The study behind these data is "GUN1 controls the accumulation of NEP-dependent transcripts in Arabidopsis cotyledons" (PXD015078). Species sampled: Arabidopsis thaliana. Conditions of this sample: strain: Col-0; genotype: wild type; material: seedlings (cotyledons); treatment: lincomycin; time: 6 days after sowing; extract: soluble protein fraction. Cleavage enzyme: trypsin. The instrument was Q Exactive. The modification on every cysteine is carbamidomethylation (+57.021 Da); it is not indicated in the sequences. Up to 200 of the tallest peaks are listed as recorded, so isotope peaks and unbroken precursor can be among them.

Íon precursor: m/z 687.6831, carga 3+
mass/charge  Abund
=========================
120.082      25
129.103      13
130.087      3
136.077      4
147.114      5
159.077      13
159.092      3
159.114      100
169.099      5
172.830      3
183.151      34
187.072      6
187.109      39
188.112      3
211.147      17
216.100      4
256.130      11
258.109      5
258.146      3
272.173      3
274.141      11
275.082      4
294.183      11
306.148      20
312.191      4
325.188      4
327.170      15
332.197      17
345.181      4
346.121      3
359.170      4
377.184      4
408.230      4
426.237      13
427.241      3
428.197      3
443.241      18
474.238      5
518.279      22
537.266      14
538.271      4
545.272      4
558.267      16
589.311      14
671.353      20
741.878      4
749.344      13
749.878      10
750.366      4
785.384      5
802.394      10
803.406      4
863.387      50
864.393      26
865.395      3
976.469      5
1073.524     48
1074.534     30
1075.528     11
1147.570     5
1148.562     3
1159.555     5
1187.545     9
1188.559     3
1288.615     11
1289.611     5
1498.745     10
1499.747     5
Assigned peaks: y1 +K = 147.114 | y3 +GQ = 332.197 | y4 +W = 518.279 | y5 +A = 589.311 | y6 +C = 749.344 | y7 +N = 863.387 | y8 +I = 976.469 | y9 +P = 1073.524 | y9++ = 537.266 | y11 +TN = 1288.615 | y13 +PI = 1498.745 | y13++ = 749.878 | b2 +SV = 187.109 | b3 +S = 274.141 | b4 +A = 345.181 | y1-H2O = 129.103 | y1-NH3 = 130.087 | y2-NH3 = 258.146 | b2-H2O = 169.099 | b3-H2O = 256.130 | b4-H2O = 327.170 | b5-H2O = 474.238 | b6-H2O = 545.272 | a2 = 159.114 | int. SA = 159.077 | int. PI-CO = 183.151 | int. PI = 211.147 | int. TN = 216.100 | int. NC = 275.082 | int. PIT-H2O = 294.183 | int. SAF = 306.148 | int. PIT = 312.191 | int. NPI = 325.188 | int. NCA = 346.121 | int. SAFA = 377.184 | int. PITN = 426.237 | immonium F = 120.082 | immonium W = 159.092 | b2 iso1 = 188.112 | int. PITN iso1 = 427.241 | y7 iso1 = 864.393 | y7 iso2 = 865.395 | y9 iso1 = 1074.534 | y9 iso2 = 1075.528 | y11 iso1 = 1289.611 | y13 iso1 = 1499.747
Plausible peptides:
1. SVSAFAPITNPINCAWGQK: 0.99
PTMs: only the fixed ones | Chemical formula: C92H141N25O27S | Calculated mass: 2060.0149 Da | Error: +6.1 ppm | Explained intensity: 83% | Observed mass: 2060.027 Da | Stretches of unproven order: S1-V2, F5-A6, P7-I8, T9-N10, G17-Q18